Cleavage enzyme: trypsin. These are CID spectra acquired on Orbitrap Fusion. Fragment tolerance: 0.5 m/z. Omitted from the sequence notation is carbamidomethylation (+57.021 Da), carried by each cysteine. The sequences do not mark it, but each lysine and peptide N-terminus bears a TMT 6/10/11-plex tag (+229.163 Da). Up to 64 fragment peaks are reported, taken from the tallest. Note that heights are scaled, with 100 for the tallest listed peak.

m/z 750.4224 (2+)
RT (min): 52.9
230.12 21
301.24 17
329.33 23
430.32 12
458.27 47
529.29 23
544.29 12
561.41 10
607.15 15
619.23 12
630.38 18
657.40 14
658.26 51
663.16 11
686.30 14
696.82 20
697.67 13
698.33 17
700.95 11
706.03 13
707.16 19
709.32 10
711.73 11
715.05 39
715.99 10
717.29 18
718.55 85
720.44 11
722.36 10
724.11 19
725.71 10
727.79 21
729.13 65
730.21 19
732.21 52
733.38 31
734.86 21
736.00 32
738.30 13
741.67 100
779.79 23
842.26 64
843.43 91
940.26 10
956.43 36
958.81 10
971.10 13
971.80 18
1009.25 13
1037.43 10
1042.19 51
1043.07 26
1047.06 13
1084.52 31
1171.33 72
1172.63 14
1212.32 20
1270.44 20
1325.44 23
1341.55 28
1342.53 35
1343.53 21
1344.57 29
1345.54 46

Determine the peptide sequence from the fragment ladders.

The precursor is at m/z 750.4224, its charge is 2+, and its neutral mass is 1498.830 Da.

y fragments, read from the C-terminus, starting with one water and one proton (19.018):
y 544.29: +525.27 = a stretch that the mass alone does not identify
y 657.40: +113.11 = L/I
y 842.26: +184.86 = a gap (could be A + N, or G + Q, in either order)
y 1042.19: +199.93 = a gap (could be A + E, or L/I + S, or T + V, in either order)
y 1171.33: +129.14 = E
From the last y ion to the whole peptide (MH+): 328.51 = V with the terminal +229.16

b fragments, read from the N-terminus, starting with one proton (1.007):
b2 458.27: +457.26 = a gap (could be D + L/I, or E + V, or M + P, or N + N, after taking off the terminal +229.16, in either order)
b3 529.29: +71.02 = A
b4 658.26: +128.97 = E
b5 715.05: +56.79 = G
b6 843.43: +128.38 = Q
b7 956.43: +113.00 = L/I
b8 1084.52: +128.09 = Q
b10 1325.44: +240.92 = a gap (could be L/I + Q, in either order)
Going from the last b ion to the whole peptide (MH+ minus water): 156.39 = R

Combined: VEAEGQLQ<gap 240.92>R. These steps give only the mass of each gap. L stands for leucine or isoleucine, which have the same mass.

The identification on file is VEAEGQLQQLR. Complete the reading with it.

240.92 Da is QL, whose residues add up to 241.143.
Peptide mass: 1498.831 Da (calculated).

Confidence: high
Fragment assignments: 301.24 [a1], 329.33 [b1 or y5++], 430.32 [a2], 458.27 [b2], 529.29 [b3], 544.29 [y4], 630.38 [a4], 657.40 [y5], 658.26 [b4], 715.05 [b5], 715.99 [b5 isotope], 741.67 [prec-H2O++], 842.26 [y7], 843.43 [b6], 956.43 [b7], 1042.19 [y9], 1043.07 [y9 isotope], 1084.52 [b8], 1171.33 [y10], 1325.44 [b10]